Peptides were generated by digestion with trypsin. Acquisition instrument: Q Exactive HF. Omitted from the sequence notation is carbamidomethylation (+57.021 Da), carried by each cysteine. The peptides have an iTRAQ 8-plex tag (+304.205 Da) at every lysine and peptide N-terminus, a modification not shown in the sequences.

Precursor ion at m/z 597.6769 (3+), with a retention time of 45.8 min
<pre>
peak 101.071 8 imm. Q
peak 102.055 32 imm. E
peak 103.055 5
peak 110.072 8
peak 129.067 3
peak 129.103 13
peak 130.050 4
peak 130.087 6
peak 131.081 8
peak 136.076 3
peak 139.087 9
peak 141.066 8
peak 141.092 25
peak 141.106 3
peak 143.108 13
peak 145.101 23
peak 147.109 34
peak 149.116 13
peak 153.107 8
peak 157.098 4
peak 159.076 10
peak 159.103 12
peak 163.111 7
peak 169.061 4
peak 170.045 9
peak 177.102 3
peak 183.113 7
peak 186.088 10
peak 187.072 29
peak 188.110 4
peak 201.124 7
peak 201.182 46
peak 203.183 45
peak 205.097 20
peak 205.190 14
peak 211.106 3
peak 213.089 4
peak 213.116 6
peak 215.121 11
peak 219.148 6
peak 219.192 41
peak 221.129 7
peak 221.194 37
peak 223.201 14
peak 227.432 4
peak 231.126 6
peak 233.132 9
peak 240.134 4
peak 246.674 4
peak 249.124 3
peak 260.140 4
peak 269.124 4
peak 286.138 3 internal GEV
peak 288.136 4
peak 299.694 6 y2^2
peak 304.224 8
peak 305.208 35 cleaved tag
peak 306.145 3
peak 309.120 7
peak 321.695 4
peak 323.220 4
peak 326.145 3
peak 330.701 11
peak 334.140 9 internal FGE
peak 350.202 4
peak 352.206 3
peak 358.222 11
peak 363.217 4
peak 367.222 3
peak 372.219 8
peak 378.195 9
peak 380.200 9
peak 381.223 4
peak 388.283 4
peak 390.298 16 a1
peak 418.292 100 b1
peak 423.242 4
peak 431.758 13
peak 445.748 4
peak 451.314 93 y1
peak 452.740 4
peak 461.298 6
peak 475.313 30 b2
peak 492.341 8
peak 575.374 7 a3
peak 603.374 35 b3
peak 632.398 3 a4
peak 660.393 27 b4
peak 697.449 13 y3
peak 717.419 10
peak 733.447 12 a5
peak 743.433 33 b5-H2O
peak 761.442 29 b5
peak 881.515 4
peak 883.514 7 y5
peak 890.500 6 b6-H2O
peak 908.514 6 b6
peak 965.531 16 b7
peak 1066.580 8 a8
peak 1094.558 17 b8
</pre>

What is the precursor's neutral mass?
A neutral mass of 1790.009 Da follows from (m/z − 1.00728) × 3.

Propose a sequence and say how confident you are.
IGQGTFGEVFK - 99%

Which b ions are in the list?
b1, b2, b3, b4, b5, b6, b7 and b8.

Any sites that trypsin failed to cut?
Zero missed sites.

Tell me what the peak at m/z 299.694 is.
m/z: 299.694 | Ion: y2^2 | Description: the last 2 residues (FK), charge 2+